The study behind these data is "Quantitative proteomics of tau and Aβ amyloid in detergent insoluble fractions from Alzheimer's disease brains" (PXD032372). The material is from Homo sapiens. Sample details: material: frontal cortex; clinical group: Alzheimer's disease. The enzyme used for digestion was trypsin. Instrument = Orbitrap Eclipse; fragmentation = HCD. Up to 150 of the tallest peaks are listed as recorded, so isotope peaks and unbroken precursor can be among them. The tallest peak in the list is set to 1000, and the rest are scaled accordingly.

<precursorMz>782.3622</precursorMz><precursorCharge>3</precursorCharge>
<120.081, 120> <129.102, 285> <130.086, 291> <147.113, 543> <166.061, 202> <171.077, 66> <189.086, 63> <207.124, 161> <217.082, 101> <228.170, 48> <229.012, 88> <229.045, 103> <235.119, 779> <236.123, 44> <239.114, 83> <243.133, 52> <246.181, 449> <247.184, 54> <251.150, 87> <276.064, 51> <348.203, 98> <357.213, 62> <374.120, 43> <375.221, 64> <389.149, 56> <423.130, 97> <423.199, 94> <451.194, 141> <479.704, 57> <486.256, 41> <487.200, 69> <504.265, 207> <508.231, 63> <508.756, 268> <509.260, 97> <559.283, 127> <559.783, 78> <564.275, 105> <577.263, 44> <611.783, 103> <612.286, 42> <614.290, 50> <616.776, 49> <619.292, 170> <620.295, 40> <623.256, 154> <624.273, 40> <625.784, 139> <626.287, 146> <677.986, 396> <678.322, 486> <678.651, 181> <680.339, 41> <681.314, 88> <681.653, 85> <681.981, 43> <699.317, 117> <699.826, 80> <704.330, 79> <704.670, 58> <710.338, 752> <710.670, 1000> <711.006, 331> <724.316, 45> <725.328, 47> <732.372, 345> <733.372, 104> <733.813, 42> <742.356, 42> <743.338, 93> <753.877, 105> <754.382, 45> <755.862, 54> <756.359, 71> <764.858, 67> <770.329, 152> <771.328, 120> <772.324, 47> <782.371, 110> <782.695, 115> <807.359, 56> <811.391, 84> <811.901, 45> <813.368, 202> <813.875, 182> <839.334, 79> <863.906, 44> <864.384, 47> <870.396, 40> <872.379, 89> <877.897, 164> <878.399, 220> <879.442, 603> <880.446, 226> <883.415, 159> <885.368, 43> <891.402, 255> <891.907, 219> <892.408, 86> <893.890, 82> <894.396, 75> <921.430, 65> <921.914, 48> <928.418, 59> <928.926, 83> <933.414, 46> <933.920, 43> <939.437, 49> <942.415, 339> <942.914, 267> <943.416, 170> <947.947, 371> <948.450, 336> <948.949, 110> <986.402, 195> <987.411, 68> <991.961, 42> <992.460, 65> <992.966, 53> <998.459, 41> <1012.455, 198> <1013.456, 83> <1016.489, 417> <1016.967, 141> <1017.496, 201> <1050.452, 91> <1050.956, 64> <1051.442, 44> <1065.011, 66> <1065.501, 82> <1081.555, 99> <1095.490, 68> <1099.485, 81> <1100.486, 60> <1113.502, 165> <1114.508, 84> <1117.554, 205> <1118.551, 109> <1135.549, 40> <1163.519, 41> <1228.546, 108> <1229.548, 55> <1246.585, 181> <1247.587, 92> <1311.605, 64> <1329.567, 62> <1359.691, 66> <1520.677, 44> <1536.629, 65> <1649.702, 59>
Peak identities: [(147.113, "y1 +K"), (246.181, "y2 +V"), (375.221, "y3 +E"), (504.265, "y4 +E"), (619.292, "y5 +D"), (732.372, "y6 +L"), (879.442, "y7 +F"), (1016.489, "y8 +H"), (508.756, "y8²⁺"), (1117.554, "y9 +T"), (559.283, "y9²⁺"), (1246.585, "y10 +E"), (1359.691, "y11 +L"), (680.339, "y11²⁺"), (753.877, "y12²⁺ +F"), (811.391, "y13²⁺ +D"), (891.402, "y14²⁺ +C(+57.02)"), (947.947, "y15²⁺ +L"), (677.986, "y16³⁺ +H"), (1065.011, "y17²⁺ +P"), (710.338, "y17³⁺"), (217.082, "b2 +TD"), (451.194, "b4 +PH"), (564.275, "b5 +L"), (724.316, "b6 +C(+57.02)"), (839.334, "b7 +D"), (986.402, "b8 +F"), (1099.485, "b9 +L"), (1228.546, "b10 +E"), (1329.567, "b11 +T"), (733.813, "b12²⁺ +H"), (807.359, "b13²⁺ +F"), (863.906, "b14²⁺ +L"), (1050.452, "b17²⁺ +DEE"), (129.102, "y1-H2O"), (130.086, "y1-NH3"), (228.170, "y2-H2O"), (357.213, "y3-H2O"), (486.256, "y4-H2O"), (939.437, "y15-NH3²⁺"), (1113.502, "y18-H2O²⁺"), (189.086, "a2"), (423.199, "a4"), (207.124, "PH-CO internal"), (235.119, "PH internal"), (239.114, "TH internal"), (243.133, "LE internal"), (251.150, "HL internal"), (276.064, "C(+57.02)D internal"), (348.203, "PHL internal"), (374.120, "DEE internal"), (389.149, "LC(+57.02)D internal"), (423.130, "C(+57.02)DF internal"), (487.200, "LDEE internal"), (508.231, "PHLC(+57.02) internal"), (623.256, "PHLC(+57.02)D internal"), (770.329, "PHLC(+57.02)DF internal"), (120.081, "immonium F"), (236.123, "PH internal 13C"), (247.184, "y2 13C"), (509.260, "y8²⁺ 13C"), (559.783, "y9²⁺ 13C"), (620.295, "y5 13C"), (678.322, "y16³⁺ 13C"), (678.651, "y16³⁺ 13C2"), (710.670, "y17³⁺ 13C"), (711.006, "y17³⁺ 13C2"), (733.372, "y6 13C"), (754.382, "y12²⁺ 13C"), (771.328, "PHLC(+57.02)DF internal 13C"), (772.324, "PHLC(+57.02)DF internal 13C2"), (811.901, "y13²⁺ 13C"), (880.446, "y7 13C"), (891.907, "y14²⁺ 13C"), (892.408, "y14²⁺ 13C2"), (948.450, "y15²⁺ 13C"), (948.949, "y15²⁺ 13C2"), (987.411, "b8 13C"), (1017.496, "y8 13C"), (1050.956, "b17²⁺ 13C"), (1100.486, "b9 13C"), (1118.551, "y9 13C"), (1229.548, "b10 13C"), (1247.587, "y10 13C")]
Top hit: TDPHLC(+57.02)DFLETHFLDEEVK
How sure: 99%
Modified residues: carbamidomethylation on C6 | Elemental formula: C104H153N25O35S | Theoretical neutral mass: 2344.0682 Da | Matched intensity: 70% | Backbone bonds with an ion: 17 of 18 | Protein match: Ferritin light chain (FTL, P02792) | Residues the ladder does not order: T1-D2